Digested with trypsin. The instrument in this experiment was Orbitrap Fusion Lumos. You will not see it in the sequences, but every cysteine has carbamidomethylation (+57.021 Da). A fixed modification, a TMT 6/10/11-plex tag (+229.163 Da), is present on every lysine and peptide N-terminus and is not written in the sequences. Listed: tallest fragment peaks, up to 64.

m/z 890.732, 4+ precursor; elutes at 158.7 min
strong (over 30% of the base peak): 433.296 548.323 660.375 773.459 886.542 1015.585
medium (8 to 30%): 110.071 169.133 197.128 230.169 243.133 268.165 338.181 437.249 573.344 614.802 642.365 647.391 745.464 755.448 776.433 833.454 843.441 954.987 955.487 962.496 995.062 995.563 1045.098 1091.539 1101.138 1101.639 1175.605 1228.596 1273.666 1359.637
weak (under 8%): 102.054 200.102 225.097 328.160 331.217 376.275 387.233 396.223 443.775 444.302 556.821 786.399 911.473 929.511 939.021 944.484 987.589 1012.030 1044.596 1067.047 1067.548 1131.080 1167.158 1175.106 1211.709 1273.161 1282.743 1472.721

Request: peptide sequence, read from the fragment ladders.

Precursor (4+) at m/z 890.732: neutral mass 3558.899 Da.

y series read C-terminus first; origin at water plus a proton (19.018):
y1 376.275: +357.257 = K(+229.16)
y2 433.296: +57.021 = G
y3 548.323: +115.027 = D
y4 647.391: +99.068 = V
y5 776.433: +129.042 = E
y6 833.454: +57.021 = G
y7 962.496: +129.042 = E
y8 1091.539: +129.043 = E
y9 1228.596: +137.057 = H
y10 1359.637: +131.041 = M
y11 1472.721: +113.084 = L/I
What is left from the last y ion to MH+: 2087.19 = an unassigned stretch

b series from the N-terminal end, starting value H+ (1.007):
b1 331.217: +330.210 = T with the terminal +229.16
b2 444.302: +113.085 = L/I
b3 573.344: +129.042 = E
b4 660.375: +87.031 = S
b5 773.459: +113.084 = L/I
b6 886.542: +113.083 = L/I
b7 1015.585: +129.043 = E
b9 1211.709: +196.124 = a gap that may be P + V (this step gives no order)
b10 1282.743: +71.034 = A

Given the precursor mass, the b ion at 1282.743 and the y ion at 1472.721 break bonds that are 805.45 apart: an unassigned stretch

Together the steps give TLESLLE(196.124 Da)A(805.45 Da)LMHEEGEVDGK, with each open stretch written as its mass. L = Leu or Ile.

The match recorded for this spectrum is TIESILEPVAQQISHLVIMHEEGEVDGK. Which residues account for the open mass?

- PV: calculated 196.121, observed 196.124
- QQISHLV: calculated 805.445, observed 805.45
The peptide's calculated mass is 3558.901 Da.

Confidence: 99%
Interpreted peaks: imm E = 102.054; imm H = 110.071; int(PV-CO) = 169.133; int(PV) = 197.128; int(AQ) = 200.102; int(SH) = 225.097; intact tag = 230.169; int(IE) = 243.133; int(PVA) = 268.165; int(AQQ) = 328.160; b(1)+ = 331.217; int(ISH) = 338.181; y(1)+ = 376.275; int(PVAQ) = 396.223; y(2)+ = 433.296; int(SHLV) = 437.249; b(2)+ = 444.302; y(3)+ = 548.323; b(3)+ = 573.344; y(9)++ = 614.802; b(4)-H2O+ = 642.365; y(4)+ = 647.391; b(4)+ = 660.375; a(5)+ = 745.464; b(5)-H2O+ = 755.448; b(5)+ = 773.459; y(5)+ = 776.433; y(12)++ = 786.399; y(6)+ = 833.454; b(6)+ = 886.542; y(14)++ = 911.473; b(15)-H2O++ = 929.511; y(7)-H2O+ = 944.484; y(15)++ = 954.987; y(15)++ isotope = 955.487; y(7)+ = 962.496; a(7)+ = 987.589; b(16)++ = 995.062; b(16)++ isotope = 995.563; b(7)+ = 1015.585; b(17)++ = 1044.596; b(17)++ isotope = 1045.098; y(17)-NH3++ = 1067.047; y(17)-NH3++ isotope = 1067.548; y(8)+ = 1091.539; b(18)++ = 1101.138; b(18)++ isotope = 1101.639; y(18)-NH3++ = 1131.080; y(19)++ = 1175.106; y(19)++ isotope = 1175.605; b(9)+ = 1211.709; y(9)+ = 1228.596; y(21)++ = 1273.161; y(21)++ isotope = 1273.666; b(10)+ = 1282.743; y(10)+ = 1359.637; y(11)+ = 1472.721